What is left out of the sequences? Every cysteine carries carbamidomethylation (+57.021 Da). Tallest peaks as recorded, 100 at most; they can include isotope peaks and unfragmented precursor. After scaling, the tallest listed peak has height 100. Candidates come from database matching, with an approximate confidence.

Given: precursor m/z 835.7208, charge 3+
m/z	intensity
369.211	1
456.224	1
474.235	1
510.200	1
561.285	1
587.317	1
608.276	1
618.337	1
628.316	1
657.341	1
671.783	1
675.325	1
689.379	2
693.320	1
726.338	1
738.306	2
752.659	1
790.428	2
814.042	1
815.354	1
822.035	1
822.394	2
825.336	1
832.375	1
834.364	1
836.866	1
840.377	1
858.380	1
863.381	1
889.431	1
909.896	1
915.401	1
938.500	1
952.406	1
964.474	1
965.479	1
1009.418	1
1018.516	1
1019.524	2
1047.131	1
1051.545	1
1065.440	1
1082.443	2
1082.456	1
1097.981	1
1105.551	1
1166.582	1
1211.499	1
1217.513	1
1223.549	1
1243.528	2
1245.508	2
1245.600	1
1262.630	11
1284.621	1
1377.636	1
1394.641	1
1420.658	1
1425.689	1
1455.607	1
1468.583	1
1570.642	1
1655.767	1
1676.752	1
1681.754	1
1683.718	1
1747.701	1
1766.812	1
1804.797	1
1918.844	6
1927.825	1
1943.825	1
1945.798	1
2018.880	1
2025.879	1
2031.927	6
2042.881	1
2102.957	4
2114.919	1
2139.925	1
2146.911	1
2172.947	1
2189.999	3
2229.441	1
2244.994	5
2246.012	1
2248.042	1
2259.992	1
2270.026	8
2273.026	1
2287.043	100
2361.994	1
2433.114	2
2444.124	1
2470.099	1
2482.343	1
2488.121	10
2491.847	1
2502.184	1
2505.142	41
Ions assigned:
369.21 internal PSAI
456.22 b5-H2O
474.24 b5
587.32 b6
618.34 y5
689.38 y6
790.43 y7
1051.55 y10
1243.53 b11
1245.60 y12-NH3
1262.63 y12
1425.69 y13
1676.75 y15
1804.80 y16
1918.84 y17
2031.93 y18
2102.96 y19
2172.95 y20-NH3
2190.00 y20
2270.03 y21-NH3
2287.04 y21
2505.14 prec
Leading candidate: AFPSAINQDNYPNGGFTAEQITK + a sodium ion in place of a proton (+21.982 Da) (site open), weak, 40% or other, weak, 60%
Observed mass: 2504.141 Da

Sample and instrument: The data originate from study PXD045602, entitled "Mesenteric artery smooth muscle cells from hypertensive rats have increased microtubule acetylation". The sample is from Rattus norvegicus. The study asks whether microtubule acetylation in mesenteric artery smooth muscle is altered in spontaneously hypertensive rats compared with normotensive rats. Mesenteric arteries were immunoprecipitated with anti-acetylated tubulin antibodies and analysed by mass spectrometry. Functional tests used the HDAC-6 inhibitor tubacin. Recorded for this sample: material: mesenteric artery; extract: anti-acetylated tubulin immunoprecipitation, trypsin and Glu-C digest. Cleaved with trypsin. Instrument | timsTOF Pro. Where isotope peaks gave a fragment's charge, it was converted to its singly charged m/z.